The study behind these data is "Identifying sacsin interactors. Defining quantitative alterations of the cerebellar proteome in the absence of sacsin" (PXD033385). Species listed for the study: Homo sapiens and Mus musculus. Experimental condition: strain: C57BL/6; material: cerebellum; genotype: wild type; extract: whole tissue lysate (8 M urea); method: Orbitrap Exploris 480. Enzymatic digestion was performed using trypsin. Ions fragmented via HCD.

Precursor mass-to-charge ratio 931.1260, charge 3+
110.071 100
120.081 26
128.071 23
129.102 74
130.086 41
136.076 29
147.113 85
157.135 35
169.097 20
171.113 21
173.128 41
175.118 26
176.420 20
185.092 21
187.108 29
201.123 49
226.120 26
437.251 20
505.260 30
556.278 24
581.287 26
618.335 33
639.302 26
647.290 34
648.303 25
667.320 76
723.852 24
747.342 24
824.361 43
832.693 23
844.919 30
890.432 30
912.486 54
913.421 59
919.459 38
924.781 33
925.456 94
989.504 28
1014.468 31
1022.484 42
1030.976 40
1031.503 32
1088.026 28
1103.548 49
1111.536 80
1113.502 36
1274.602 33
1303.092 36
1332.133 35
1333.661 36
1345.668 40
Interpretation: KDDEVFRTAVGDLNQNEEILQTEK (0.90)
Modifications: none | Formula: C118H191N33O45 | Calculated mass: 2790.3672 Da | Bond coverage: 11 of 23 | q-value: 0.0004 | Observed mass: 2790.356 Da | Order not shown by the fragments: D2-R7, T8-V10, G11-D12, N14-Q15, Q21-E23
Explained peaks: [(120.081, "imm F"), (129.102, "y1-H2O+"), (130.086, "y1-NH3+"), (147.113, "y1+"), (171.113, "internal AV"), (226.120, "b2-H2O+"), (505.260, "y4+"), (581.287, "b10++"), (618.335, "y5+"), (667.320, "b12++"), (723.852, "b13++"), (844.919, "b15++"), (890.432, "b7+"), (925.456, "prec-NH3+++"), (989.504, "y8+"), (1022.484, "b18-NH3++"), (1030.976, "b18++"), (1103.548, "y9+"), (1332.133, "y23++"), (1333.661, "b12+"), (1345.668, "y11+")]